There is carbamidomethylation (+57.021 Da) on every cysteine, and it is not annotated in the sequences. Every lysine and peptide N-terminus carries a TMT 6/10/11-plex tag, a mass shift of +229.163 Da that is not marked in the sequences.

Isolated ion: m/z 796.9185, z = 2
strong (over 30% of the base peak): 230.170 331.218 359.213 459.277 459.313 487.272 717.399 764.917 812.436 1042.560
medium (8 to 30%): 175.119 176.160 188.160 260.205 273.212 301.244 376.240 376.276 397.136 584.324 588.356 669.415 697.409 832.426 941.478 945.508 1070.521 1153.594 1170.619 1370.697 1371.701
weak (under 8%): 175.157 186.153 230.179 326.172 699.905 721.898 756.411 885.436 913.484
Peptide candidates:
- EQPLDEEM[Oxidation]K [99%]
Chemical formula: C62[13C]8H115N13[15N]2O24S
Calculated monoisotopic mass: 1591.8169 Da
Precursor error: +3.5 ppm
Backbone bonds with an ion: 8 of 8
Protein's organism: Mus musculus
Order taken from the database: none
Peak annotations: y_1 376.276, b_1 359.213, b_2 487.272, b_3 584.324, b_4 697.409, b_5 812.436, b_6 941.478, b_7 1070.521, y_2-CH4SO 459.313, y_3-CH4SO 588.356, y_4-CH4SO 717.399, y_5-CH4SO 832.426, y_6-CH4SO 945.508, y_7-CH4SO 1042.560, y_8-CH4SO 1170.619, a_1 331.218, a_2 459.277, a_4 669.415, a_6 913.484, prec-CH4SO++ 764.917, internal-PLD 326.172, intact tag 230.170

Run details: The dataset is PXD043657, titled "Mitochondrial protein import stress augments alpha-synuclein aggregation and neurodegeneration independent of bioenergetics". The biological source of the sample is Mus musculus. Sample details: material: spinal cord, Triton X-100 insoluble fraction; extract: 0.5% Triton X-100 insoluble fraction. Enzyme: trypsin. Data acquired on Orbitrap Fusion Lumos.